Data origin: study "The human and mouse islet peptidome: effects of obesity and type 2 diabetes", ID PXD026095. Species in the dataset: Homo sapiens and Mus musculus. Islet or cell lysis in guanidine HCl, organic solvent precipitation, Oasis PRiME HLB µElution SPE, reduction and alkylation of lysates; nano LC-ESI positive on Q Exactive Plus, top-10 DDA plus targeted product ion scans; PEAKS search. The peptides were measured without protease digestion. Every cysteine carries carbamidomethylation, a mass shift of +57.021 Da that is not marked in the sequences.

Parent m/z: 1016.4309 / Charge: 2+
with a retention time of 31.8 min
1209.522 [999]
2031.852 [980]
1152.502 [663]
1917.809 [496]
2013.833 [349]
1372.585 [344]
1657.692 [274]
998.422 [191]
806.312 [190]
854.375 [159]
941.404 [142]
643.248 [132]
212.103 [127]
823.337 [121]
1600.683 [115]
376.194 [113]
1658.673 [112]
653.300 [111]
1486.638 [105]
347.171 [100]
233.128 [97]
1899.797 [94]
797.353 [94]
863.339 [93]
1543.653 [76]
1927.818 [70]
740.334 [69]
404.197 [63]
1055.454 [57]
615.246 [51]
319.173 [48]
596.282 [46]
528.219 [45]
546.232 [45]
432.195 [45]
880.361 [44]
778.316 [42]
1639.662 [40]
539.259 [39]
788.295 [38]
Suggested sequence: GGPYGGGNYGPGGSGGSGGYGGRS
Assignment confidence: near certain, 99%
Modifications: none
Monoisotopic mass: 2030.8467 Da
Error: +0.3 ppm
Cleavages seen: 20 of 23
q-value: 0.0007
Neutral mass: 2030.847 Da
Ion assignments: {"212.103": "b3", "319.173": "y3", "376.194": "y4", "432.195": "b5", "539.259": "y5", "546.232": "b7", "596.282": "y6", "643.248": "b8-NH3", "653.300": "y7", "740.334": "y8", "797.353": "y9", "806.312": "b9-NH3", "823.337": "b9", "854.375": "y10", "863.339": "b10-NH3", "880.361": "b10", "941.404": "y11", "998.422": "y12", "1055.454": "y13", "1152.502": "y14", "1209.522": "y15", "1372.585": "y16", "1486.638": "y17", "1543.653": "y18", "1600.683": "y19", "1639.662": "b20-NH3", "1657.692": "y20", "1899.797": "y22-H2O", "1917.809": "y22", "2031.852": "precursor"}